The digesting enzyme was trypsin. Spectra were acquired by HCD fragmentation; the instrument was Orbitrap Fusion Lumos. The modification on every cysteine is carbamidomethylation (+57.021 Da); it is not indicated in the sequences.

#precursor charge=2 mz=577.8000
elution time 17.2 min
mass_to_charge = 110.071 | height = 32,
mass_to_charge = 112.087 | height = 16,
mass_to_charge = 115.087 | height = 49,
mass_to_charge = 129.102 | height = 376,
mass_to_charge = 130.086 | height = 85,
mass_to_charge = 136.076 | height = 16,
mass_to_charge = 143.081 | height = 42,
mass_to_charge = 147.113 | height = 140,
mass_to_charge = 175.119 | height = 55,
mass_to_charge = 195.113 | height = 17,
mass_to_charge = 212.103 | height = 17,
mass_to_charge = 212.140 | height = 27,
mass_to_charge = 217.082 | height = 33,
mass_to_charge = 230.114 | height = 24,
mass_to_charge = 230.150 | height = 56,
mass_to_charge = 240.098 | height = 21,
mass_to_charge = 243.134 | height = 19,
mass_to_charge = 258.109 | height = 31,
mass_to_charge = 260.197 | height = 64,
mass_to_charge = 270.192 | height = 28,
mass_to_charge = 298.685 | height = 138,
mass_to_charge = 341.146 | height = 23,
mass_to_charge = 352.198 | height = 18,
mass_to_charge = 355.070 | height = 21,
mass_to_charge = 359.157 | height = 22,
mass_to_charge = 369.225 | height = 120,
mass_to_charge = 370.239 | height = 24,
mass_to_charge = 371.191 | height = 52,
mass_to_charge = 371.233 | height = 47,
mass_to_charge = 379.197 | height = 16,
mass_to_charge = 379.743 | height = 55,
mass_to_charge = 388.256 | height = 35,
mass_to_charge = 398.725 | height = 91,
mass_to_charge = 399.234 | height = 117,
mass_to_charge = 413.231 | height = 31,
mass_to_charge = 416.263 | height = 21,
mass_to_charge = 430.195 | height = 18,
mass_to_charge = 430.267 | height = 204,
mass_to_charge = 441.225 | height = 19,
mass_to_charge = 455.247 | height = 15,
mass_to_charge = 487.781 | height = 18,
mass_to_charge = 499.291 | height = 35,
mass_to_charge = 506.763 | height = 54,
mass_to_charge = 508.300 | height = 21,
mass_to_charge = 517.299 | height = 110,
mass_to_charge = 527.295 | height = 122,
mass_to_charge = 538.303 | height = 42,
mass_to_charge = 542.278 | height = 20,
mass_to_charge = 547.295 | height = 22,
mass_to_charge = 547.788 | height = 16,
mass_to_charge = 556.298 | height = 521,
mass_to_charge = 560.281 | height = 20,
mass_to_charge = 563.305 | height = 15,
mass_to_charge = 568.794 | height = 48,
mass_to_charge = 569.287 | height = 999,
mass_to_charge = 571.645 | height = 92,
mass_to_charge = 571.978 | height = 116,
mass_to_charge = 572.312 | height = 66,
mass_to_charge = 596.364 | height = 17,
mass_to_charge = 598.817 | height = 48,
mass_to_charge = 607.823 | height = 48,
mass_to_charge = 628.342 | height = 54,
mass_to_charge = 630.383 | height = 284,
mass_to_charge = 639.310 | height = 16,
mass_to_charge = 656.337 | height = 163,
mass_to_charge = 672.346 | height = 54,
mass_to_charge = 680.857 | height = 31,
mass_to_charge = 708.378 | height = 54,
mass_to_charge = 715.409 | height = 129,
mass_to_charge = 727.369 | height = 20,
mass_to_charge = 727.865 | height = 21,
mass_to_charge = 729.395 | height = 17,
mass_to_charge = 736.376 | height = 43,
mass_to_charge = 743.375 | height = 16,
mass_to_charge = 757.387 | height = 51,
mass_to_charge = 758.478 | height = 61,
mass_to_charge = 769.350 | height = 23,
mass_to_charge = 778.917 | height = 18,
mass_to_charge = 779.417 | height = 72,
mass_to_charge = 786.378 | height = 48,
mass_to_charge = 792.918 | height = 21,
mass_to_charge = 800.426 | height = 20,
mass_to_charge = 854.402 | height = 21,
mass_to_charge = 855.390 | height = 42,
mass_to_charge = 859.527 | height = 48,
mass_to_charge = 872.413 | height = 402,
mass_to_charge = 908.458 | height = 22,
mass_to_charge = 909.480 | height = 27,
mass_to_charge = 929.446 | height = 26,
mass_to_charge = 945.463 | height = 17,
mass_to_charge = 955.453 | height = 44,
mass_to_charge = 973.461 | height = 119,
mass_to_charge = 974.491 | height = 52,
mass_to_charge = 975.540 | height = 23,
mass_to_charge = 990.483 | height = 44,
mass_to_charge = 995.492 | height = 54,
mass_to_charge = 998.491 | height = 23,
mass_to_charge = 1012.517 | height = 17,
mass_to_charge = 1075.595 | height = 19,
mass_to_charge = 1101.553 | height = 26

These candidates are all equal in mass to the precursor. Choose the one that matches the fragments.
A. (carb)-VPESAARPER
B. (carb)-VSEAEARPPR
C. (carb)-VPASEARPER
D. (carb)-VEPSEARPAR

The peptide is (carb)-VSEAEARPPR (B). Matched b and y ions stand at 5 for A, 12 for B, 7 for C and 4 for D.

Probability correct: 85%
Peak identities:
y1	175.119
y3	369.225
y5	596.364
y5²⁺	298.685
y7²⁺	398.725
y9	1012.517
y9²⁺	506.763
b1	143.081
b2	230.114
b3	359.157
b4	430.195
b7	786.378
y3-NH3	352.198
y4-NH3	508.300
y6-NH3	708.378
y7-NH3	779.417
y8-NH3	908.458
y9-NH3	995.492
b2-H2O	212.103
b3-H2O	341.146
b7-NH3	769.350
a1	115.087
parent-H2O²⁺	568.794
parent-NH3²⁺	569.287
imm R-NH3	112.087